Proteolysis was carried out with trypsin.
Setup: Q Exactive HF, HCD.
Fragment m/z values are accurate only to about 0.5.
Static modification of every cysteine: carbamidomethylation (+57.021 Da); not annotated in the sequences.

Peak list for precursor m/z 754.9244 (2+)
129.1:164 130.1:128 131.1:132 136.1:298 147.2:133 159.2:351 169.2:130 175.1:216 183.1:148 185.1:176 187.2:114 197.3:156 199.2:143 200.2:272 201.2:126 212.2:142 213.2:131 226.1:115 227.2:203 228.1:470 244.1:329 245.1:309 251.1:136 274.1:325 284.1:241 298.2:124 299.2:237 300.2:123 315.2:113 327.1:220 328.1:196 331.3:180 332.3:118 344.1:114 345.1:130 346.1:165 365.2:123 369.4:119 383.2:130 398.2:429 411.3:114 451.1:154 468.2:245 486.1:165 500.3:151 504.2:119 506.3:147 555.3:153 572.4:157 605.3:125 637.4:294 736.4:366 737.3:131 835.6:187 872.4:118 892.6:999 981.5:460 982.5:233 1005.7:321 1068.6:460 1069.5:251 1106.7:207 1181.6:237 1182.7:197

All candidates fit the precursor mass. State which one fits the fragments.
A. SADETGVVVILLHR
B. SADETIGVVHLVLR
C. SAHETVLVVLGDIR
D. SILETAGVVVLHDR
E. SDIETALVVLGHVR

B fits best.

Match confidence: 99%
Peak annotations:
a2 131.1
b2 159.2
y1 175.1
b3 274.1
b5-H2O 486.1
y4 500.3
b5 504.2
y5 637.4
y6 736.4
y6 isotope 737.3
y7 835.6
b9 872.4
y8 892.6
y9 1005.7
y10 1106.7